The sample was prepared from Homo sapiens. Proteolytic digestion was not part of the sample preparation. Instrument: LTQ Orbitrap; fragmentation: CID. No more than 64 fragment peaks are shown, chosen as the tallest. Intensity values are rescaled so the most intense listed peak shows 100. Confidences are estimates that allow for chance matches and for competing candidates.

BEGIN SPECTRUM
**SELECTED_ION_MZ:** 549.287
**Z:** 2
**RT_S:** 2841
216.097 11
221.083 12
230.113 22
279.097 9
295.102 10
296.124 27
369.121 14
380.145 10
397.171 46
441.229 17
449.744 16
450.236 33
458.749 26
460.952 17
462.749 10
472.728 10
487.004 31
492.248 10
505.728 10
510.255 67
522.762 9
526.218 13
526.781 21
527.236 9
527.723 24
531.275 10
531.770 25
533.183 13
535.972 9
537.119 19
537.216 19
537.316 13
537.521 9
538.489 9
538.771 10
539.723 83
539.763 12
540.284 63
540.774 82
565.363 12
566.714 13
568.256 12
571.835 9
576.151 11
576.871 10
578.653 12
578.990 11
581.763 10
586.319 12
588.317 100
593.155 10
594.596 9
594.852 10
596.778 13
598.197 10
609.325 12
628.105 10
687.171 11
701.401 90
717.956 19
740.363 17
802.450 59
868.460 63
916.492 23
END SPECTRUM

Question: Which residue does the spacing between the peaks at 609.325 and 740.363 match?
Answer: That is a gap of 131.038, so it matches methionine (M) (residue mass 131.040).

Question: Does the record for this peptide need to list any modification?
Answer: Nope.

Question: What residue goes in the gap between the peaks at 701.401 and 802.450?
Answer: gap=101.049; residue=threonine (T); residue mass=101.048

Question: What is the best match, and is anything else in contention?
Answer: TQKMVLTNY
Reliability: 0.99

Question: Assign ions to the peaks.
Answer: y2 (296.124), y3 (397.171), y4 (510.255), y5 (609.325), y6 (740.363), y7 (868.460), b2 (230.113), b5 (588.317), b6 (701.401), b7 (802.450), b8 (916.492), b8^2+ (458.749), y2-17 (279.097), y3-17 (380.145), y4-18 (492.248), b8-18^2+ (449.744), b8-17^2+ (450.236), prec-18^2+ (540.284), prec-17^2+ (540.774), TN internal (216.097)